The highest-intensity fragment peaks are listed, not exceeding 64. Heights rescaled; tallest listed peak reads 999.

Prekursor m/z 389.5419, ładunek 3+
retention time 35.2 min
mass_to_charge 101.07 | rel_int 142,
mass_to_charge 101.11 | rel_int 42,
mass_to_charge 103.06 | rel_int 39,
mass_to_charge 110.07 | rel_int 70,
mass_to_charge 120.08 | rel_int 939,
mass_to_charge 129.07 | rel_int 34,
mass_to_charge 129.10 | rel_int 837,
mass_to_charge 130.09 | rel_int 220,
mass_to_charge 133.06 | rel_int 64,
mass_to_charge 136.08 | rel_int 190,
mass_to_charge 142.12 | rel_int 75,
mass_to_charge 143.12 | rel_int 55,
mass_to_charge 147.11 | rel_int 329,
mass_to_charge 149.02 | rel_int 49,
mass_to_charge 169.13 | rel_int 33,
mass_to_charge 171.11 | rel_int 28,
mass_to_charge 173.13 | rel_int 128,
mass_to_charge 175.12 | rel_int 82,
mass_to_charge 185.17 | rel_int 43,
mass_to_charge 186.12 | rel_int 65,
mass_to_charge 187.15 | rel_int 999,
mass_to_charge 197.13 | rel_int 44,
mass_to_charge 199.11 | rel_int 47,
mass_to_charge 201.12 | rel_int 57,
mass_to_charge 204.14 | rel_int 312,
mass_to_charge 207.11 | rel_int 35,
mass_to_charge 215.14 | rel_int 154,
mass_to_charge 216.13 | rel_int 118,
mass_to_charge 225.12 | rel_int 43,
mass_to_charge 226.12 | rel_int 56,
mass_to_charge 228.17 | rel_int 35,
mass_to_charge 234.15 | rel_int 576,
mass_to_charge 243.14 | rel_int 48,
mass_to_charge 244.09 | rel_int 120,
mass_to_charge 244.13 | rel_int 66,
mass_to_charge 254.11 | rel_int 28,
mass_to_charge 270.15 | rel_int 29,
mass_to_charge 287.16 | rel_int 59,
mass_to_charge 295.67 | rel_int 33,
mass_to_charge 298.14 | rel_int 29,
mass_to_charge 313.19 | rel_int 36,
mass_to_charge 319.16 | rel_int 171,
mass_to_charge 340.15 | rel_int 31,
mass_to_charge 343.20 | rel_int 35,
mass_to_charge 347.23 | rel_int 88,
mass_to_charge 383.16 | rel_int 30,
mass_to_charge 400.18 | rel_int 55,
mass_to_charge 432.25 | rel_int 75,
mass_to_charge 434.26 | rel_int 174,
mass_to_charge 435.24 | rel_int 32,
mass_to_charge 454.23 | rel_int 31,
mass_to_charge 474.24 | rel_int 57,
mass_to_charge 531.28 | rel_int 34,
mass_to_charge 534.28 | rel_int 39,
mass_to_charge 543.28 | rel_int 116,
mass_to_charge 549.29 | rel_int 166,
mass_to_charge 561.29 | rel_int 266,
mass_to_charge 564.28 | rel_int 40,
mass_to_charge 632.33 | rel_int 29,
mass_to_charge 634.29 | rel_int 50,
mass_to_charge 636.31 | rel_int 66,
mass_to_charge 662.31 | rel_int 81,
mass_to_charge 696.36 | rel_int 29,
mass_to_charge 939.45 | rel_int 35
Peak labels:
147.11	y1
234.15	y2
347.23	y3
434.26	y4
549.29	y5
696.36	y6
939.45	y8
534.28	y9²⁺
228.17	b2
343.20	b3
129.10	y1-H2O
130.09	y1-NH3
216.13	y2-H2O
531.28	y5-H2O
454.23	b4-NH3
101.07	imm(Q)
101.11	imm(K)
120.08	imm(F)
Call: VKDQFDSISK (99%)
Mods: none
Formula: C51H83N13O18
Calculated monoisotopic mass: 1165.5979 Da
Precursor error: +5.1 ppm
Bond coverage: 9 of 9
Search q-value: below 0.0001
From protein: Meiotic sister chromatid recombination protein 1 (CAALFM_CR09140CA, A0A1D8PTW2)
Species: Candida albicans
Neutral mass: 1165.604 Da

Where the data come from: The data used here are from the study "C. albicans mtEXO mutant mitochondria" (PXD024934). The sample analysed here came from Candida albicans. Conditions of this sample: material: isolated mitochondria; extract: FASP trypsin digest. Digest: trypsin. Instrument = LTQ Orbitrap Elite; fragmentation = HCD.